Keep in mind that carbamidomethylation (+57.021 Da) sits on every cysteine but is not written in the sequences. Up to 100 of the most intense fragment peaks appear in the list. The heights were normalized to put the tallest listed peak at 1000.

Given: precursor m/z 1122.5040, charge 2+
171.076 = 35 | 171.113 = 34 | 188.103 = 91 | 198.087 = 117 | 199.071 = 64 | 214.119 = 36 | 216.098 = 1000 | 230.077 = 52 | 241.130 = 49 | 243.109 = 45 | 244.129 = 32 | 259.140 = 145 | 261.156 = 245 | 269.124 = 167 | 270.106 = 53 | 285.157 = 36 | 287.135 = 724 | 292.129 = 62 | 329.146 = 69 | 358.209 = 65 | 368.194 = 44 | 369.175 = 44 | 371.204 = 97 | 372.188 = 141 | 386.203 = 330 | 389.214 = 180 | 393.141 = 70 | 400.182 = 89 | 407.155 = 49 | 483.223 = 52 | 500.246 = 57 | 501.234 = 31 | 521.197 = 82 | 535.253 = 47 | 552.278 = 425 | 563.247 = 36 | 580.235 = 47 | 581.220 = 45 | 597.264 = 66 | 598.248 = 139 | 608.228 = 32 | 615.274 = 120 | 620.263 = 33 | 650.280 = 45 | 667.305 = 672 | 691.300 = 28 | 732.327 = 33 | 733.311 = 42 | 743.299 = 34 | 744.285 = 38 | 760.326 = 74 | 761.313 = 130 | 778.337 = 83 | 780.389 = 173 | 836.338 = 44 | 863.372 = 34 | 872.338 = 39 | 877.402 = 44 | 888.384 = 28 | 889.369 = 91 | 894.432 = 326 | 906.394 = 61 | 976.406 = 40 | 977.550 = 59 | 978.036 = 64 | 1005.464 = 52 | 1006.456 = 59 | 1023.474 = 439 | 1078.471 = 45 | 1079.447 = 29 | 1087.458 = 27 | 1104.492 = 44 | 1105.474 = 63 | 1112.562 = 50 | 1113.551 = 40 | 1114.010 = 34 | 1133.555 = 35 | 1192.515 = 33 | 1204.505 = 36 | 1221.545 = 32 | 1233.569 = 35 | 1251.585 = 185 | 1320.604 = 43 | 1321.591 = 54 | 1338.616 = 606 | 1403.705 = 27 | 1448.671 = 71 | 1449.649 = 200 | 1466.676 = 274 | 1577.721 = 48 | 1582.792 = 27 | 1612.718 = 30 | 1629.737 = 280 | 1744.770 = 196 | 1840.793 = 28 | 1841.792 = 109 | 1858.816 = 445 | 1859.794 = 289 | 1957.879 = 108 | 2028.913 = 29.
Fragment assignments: 261.156 is y2 +NK, 389.214 is y3 +Q, 552.278 is y4 +Y, 667.305 is y5 +D, 780.389 is y6 +L, 894.432 is y7 +N, 1023.474 is y8 +E, 1251.585 is y10 +EV, 1338.616 is y11 +S, 1466.676 is y12 +Q, 1629.737 is y13 +Y, 1744.770 is y14 +D, 1858.816 is y15 +N, 1957.879 is y16 +V, 2028.913 is y17 +A, 216.098 is b2 +NT, 287.135 is b3 +A, 386.203 is b4 +V, 500.246 is b5 +N, 615.274 is b6 +D, 778.337 is b7 +Y, 906.394 is b8 +Q, 1221.545 is b11 +SEV, 1577.721 is b14 +ENL, 244.129 is y2-NH3, 371.204 is y3-H2O, 372.188 is y3-NH3, 535.253 is y4-NH3, 650.280 is y5-NH3, 877.402 is y7-NH3, 1005.464 is y8-H2O, 1006.456 is y8-NH3, 1233.569 is y10-H2O, 1320.604 is y11-H2O, 1321.591 is y11-NH3, 1448.671 is y12-H2O, 1449.649 is y12-NH3, 1612.718 is y13-NH3, 1840.793 is y15-H2O, 1841.792 is y15-NH3, 198.087 is b2-H2O, 199.071 is b2-NH3, 269.124 is b3-H2O, 270.106 is b3-NH3, 368.194 is b4-H2O, 369.175 is b4-NH3, 483.223 is b5-NH3, 597.264 is b6-H2O, 598.248 is b6-NH3, 760.326 is b7-H2O, 761.313 is b7-NH3, 888.384 is b8-H2O, 889.369 is b8-NH3, 976.406 is b9-NH3, 1204.505 is b11-NH3, 188.103 is a2, 259.140 is a3, 358.209 is a4, 171.113 is internal AV, 214.119 is internal VN, 230.077 is internal ND, 243.109 is internal QN, 285.157 is internal AVN, 292.129 is internal YQ, 329.146 is internal VND, 393.141 is internal NDY, 400.182 is internal AVND, 407.155 is internal DYQ, 521.197 is internal NDYQ
Shortlist:
- NTAVNDYQSEVENLDYQNK 50%
- NTAVNDYQSEVENIDYQNK 50%
The sequence fits with Ile and with Leu.

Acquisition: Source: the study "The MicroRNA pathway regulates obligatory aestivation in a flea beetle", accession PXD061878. Species sampled: Psylliodes chrysocephalus. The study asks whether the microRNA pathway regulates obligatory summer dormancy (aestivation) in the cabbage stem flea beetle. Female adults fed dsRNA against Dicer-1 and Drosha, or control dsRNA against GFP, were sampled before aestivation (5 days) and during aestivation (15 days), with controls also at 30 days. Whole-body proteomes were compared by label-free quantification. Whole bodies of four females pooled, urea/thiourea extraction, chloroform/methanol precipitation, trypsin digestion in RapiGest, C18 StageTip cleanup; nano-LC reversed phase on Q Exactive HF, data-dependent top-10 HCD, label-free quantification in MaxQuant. Recorded for this sample: material: whole body, adult females (pool of 4). Protein digestion was performed with trypsin. Fragmentation technique: HCD.